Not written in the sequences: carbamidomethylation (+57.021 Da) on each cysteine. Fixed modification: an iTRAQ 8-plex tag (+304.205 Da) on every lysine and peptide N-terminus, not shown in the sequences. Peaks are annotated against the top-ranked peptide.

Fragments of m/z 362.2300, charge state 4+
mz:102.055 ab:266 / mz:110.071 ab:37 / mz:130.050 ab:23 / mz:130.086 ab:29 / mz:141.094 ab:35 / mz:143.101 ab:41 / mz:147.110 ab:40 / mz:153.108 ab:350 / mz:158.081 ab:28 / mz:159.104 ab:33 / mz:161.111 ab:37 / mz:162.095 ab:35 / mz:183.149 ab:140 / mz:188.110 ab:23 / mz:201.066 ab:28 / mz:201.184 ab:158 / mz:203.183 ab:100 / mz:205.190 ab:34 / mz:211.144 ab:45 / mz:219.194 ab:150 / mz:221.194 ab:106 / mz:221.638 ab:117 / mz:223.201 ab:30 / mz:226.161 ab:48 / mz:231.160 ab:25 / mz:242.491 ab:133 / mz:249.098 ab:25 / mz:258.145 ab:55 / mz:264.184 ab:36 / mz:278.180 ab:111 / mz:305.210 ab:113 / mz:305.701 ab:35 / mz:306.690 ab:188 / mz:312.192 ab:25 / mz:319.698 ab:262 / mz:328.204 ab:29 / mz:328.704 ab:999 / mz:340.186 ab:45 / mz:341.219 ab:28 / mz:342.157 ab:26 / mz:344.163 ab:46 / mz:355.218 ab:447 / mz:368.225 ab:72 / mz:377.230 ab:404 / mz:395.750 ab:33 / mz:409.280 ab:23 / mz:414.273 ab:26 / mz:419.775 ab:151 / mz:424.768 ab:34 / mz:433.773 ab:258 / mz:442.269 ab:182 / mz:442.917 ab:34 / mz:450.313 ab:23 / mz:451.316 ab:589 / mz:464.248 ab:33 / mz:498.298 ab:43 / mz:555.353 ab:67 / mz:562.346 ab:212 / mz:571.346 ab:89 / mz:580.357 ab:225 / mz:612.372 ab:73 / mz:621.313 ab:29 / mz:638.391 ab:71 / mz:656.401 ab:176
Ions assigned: 451.316 -> y1 | 226.161 -> y1^2 | 580.357 -> y2 | 395.750 -> y4^2 | 442.269 -> b1 | 221.638 -> b1^2 | 555.353 -> b2 | 278.180 -> b2^2 | 656.401 -> b3 | 328.704 -> b3^2 | 377.230 -> b4^2 | 433.773 -> b5^2 | 498.298 -> b6^2 | 562.346 -> y2-18 | 638.391 -> b3-18 | 319.698 -> b3-18^2 | 368.225 -> b4-18^2 | 424.768 -> b5-18^2 | 414.273 -> a1 | 183.149 -> int(PL-28) | 211.144 -> int(PL) | 312.192 -> int(LTP) | 340.186 -> int(PLE) | 102.055 -> immonium E | 110.071 -> immonium H | 305.210 -> tag ion
Best hit: HLTPLEK
Confidence in the match: favoured
Alternatives: HLTPIEK - outside chance

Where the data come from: This one is from Phaeodactylum tricornutum. For digestion, trypsin was used. Recorded on LTQ Orbitrap Velos.